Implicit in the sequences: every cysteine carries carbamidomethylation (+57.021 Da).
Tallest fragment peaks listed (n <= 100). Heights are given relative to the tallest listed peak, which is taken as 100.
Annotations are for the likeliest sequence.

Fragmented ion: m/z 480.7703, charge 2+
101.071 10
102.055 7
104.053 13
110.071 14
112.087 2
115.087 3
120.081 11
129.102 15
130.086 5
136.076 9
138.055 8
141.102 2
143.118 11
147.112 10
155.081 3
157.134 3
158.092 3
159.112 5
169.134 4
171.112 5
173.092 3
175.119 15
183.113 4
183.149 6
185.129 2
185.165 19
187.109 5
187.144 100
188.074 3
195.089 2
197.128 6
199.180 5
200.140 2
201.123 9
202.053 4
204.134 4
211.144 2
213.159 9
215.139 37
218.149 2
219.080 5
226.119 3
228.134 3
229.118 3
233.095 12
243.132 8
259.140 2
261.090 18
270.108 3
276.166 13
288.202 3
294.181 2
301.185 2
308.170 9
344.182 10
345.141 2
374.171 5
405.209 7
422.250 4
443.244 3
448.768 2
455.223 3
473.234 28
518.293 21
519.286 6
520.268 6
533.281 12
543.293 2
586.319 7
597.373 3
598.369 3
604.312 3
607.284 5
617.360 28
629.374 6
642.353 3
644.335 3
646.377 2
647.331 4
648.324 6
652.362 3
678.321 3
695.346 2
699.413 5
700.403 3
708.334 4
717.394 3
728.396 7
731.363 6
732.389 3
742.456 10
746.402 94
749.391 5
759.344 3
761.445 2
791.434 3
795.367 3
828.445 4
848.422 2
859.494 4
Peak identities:
- 175.119: y1
- 276.166: y2
- 405.209: y3
- 518.293: y4
- 617.360: y5
- 746.402: y6
- 859.494: y7
- 215.139: b2
- 344.182: b3
- 158.092: y1-NH3
- 259.140: y2-NH3
- 728.396: y6-H2O
- 197.128: b2-H2O
- 187.144: a2
- 185.165: VL-CO internal
- 201.123: EV-CO internal
- 213.159: VL internal
- 229.118: EV internal
- 243.132: LE internal
- 102.055: imm(E)
- 112.087: imm(R-NH3)
Top candidate: TLEVLETR
How sure: very strong
Error: -2.8 ppm
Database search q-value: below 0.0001
Observed mass: 959.526 Da
Residues the ladder does not order: none
Looks chimeric with: MEIIPGDGK, 2+, precursor 480.25. Ions: y1 147.112, y2 204.134, b2 261.090, b3 374.171, y5 473.234, y6 586.319, y8 828.445

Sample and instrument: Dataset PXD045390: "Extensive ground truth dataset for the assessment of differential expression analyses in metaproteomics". Protein digestion was performed with trypsin. Recorded with HCD fragmentation (instrument: Orbitrap Exploris 480).